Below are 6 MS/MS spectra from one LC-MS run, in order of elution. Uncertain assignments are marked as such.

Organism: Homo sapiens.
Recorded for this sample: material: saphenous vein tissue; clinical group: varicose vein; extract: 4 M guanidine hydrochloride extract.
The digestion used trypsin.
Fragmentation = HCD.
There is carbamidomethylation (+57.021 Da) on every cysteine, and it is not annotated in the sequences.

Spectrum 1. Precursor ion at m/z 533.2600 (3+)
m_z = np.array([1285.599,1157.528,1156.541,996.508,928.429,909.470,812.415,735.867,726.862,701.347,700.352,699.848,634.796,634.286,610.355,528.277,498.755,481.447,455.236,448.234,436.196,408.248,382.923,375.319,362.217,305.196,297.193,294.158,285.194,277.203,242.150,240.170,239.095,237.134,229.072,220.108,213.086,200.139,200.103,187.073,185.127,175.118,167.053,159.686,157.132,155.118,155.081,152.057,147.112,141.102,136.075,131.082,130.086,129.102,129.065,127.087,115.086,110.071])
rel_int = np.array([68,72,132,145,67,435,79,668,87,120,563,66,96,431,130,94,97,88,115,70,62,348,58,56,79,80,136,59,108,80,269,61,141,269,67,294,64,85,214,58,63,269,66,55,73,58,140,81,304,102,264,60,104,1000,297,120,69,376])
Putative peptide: AGALQCSPSDAYTKK selected as M+1 90%
Residues whose order the peaks leave open: A1-G2, L4-Q5, S9-D10, A11-K14
Fragment ions: y1+ at 147.11, y5+ at 610.36, y7+ at 812.42, y8+ at 909.47, y8++ at 455.24, y9+ at 996.51, y9++ at 498.76, y10+ at 1156.54, b2+ at 129.07, b3+ at 200.10, y1-H2O+ at 129.10, y1-NH3+ at 130.09, y11-NH3++ at 634.29, int(GAL) at 242.15, imm(Y) at 136.08

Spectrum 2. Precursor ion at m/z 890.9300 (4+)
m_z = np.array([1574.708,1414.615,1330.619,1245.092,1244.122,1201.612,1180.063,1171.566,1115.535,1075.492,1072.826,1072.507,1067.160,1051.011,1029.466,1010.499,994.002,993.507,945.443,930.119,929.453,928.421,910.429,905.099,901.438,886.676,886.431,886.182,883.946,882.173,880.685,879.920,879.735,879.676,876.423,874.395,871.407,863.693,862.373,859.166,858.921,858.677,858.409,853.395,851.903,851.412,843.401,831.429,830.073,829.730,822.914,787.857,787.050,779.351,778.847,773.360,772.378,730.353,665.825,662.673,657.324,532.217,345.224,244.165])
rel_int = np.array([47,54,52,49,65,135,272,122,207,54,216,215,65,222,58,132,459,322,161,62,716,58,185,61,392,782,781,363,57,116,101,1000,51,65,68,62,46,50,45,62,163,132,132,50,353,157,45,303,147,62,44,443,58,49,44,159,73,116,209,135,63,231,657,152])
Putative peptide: ERMDQITAQKEEDKVGGTPSREQDAAQTDGLR selected as M+1 90%
Residues whose order the peaks leave open: E1-D4, Q5-I6, P19-D24, A25-D29, G30-R32
Fragment ions: y3+ at 345.22, y8+ at 831.43, y14++ at 772.38, y15++ at 822.91, y16++ at 851.41, y17++ at 879.92, y18++ at 929.45, y19++ at 993.51, y19+++ at 662.67, y20++ at 1051.01, y21++ at 1115.54, y22++ at 1180.06, y22+++ at 787.05, y23++ at 1244.12, y23+++ at 829.73, b4+ at 532.22, b6+ at 773.36, b7+ at 874.40, b8+ at 945.44, b10+ at 1201.61, b11+ at 1330.62, b11++ at 665.83, b12++ at 730.35, b13+ at 1574.71, b13++ at 787.86, b14++ at 851.90, b15++ at 901.44, b24+++ at 910.43, b29+++ at 1072.51, y17-NH3++ at 871.41, y22-NH3++ at 1171.57, b8-NH3+ at 928.42, b11-NH3++ at 657.32, b13-H2O++ at 778.85, b13-NH3++ at 779.35, b14-NH3++ at 843.40, p-H2O++++ at 886.18, p-NH3++++ at 886.43, p-NH3++++ isotope at 886.68, y19++ isotope at 994.00

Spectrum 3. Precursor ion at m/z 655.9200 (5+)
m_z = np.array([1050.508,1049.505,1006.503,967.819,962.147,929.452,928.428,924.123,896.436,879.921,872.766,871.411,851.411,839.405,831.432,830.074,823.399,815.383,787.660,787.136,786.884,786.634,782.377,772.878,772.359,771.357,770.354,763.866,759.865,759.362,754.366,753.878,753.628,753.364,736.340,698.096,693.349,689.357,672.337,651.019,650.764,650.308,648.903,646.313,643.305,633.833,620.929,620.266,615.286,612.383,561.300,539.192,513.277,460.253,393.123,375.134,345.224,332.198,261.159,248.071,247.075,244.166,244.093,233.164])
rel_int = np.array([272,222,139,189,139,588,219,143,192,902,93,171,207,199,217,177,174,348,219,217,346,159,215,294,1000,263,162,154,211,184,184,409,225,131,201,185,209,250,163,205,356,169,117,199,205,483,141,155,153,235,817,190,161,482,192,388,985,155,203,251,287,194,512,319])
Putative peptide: MDQITAQKEEDKVGGTPSREQDAAQTDGLR selected as M+1 90%
Residues whose order the peaks leave open: M1-D2, I4-K12, G15-D22, G28-R30
Fragment ions: y3+ at 345.22, y4+ at 460.25, y5+ at 561.30, y6+ at 689.36, y8+ at 831.43, y16++ at 851.41, y17++ at 879.92, y18++ at 929.45, b2+ at 247.08, b3+ at 375.13, b22+++ at 815.38, y6-NH3+ at 672.34, y14-NH3++ at 763.87, y17-NH3++ at 871.41, b7-H2O+ at 770.35, b7-H2O+ isotope at 771.36

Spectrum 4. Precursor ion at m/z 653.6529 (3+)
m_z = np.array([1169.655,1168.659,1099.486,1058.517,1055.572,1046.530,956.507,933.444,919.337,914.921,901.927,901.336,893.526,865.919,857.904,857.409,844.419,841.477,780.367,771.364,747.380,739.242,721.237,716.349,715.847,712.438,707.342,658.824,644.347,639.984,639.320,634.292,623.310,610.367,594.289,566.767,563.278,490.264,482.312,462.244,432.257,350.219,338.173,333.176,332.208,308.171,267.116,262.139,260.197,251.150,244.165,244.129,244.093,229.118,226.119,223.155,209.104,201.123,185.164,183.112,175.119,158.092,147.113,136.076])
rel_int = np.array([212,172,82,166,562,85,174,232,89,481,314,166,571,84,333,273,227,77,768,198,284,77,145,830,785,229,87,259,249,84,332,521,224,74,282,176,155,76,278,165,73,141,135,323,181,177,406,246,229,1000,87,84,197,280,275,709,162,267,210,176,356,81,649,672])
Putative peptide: [Carbamyl]-LDKENALDRAEQAEADK 50%; alternatively [Carbamyl]-LDKENAIDRAEQAEADK 50%
Leucine and isoleucine cannot be told apart here.
Fragment ions, taking the likeliest candidate: y1+ at 147.11, y2+ at 262.14, y3+ at 333.18, y10++ at 566.77, y11++ at 623.31, y12++ at 658.82, y13++ at 715.85, y14++ at 780.37, y15++ at 844.42, y15+++ at 563.28, y16++ at 901.93, y14-H2O++ at 771.36, a2+ at 244.13, y13++ isotope at 716.35

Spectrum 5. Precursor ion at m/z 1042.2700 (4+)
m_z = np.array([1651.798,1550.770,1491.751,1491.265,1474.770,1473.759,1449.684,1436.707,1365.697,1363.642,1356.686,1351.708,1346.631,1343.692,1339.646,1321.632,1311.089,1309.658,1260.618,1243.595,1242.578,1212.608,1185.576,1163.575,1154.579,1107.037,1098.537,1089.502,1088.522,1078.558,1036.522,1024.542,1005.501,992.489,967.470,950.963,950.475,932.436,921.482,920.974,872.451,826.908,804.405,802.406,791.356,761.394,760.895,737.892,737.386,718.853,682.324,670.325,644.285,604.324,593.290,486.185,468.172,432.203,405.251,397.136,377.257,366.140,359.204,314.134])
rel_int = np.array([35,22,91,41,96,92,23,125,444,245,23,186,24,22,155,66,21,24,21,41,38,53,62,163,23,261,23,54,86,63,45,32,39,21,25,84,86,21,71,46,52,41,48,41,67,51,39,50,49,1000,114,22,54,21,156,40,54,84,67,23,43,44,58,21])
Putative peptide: PRPRPTPSFPQPDEPAEPTDLPPPLPPGPPSIFPDCPR 90%
Precursor mass error: -5.3 ppm; Residues whose order the peaks leave open: P1-D13, E14-E17, P18-D20, P24-L25, P27-G28, P30-I32, P34-D35, C36-R38
Fragment ions: y3+ at 432.20, y5+ at 644.29, y6+ at 791.36, y9+ at 1088.52, y10+ at 1185.58, y10++ at 593.29, y12+ at 1339.65, y12++ at 670.33, y13+ at 1436.71, y13++ at 718.85, y16++ at 872.45, y17++ at 920.97, b13+ at 1473.76, b13++ at 737.39, b17++ at 950.48, b20++ at 1107.04, b21++ at 1163.58, b23++ at 1260.62, b25++ at 1365.70, b28++ at 1491.27, y5-NH3++ at 314.13, y12-H2O+ at 1321.63, b21-H2O++ at 1154.58, b25-H2O++ at 1356.69, int(LPPP) at 405.25, b13++ isotope at 737.89, y17++ isotope at 921.48, b13+ isotope at 1474.77

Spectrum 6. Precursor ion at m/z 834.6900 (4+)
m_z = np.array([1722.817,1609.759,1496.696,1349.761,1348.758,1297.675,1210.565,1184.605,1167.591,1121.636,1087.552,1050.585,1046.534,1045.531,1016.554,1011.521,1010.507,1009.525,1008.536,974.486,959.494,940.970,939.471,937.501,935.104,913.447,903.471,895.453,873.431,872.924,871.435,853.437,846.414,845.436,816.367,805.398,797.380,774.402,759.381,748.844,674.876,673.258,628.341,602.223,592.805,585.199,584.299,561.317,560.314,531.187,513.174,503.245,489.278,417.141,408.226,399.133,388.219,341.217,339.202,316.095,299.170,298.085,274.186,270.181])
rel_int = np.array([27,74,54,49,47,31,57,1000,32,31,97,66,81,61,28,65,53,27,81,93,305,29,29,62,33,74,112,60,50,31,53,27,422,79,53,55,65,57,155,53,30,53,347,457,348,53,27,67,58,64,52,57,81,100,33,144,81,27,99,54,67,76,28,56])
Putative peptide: CTATNAAGTTQSHVLLLVQALPQISMPQEVR selected as M+1 85%
Residues whose order the peaks leave open: C1-A20, P27-E29, V30-R31
Fragment ions: y2+ at 274.19, y5+ at 628.34, y6+ at 759.38, y7+ at 846.41, y8+ at 959.49, y9+ at 1087.55, y10+ at 1184.61, y10++ at 592.81, y11+ at 1297.68, y10-NH3+ at 1167.59, y10-NH3++ at 584.30, b5-NH3+ at 531.19, b6-NH3+ at 602.22, b7-NH3+ at 673.26, b15-NH3++ at 748.84, b16-NH3+ at 1609.76, b20-H2O++ at 1010.51, int(VQA) at 299.17, int(LPQ) at 339.20, int(LVQ) at 341.22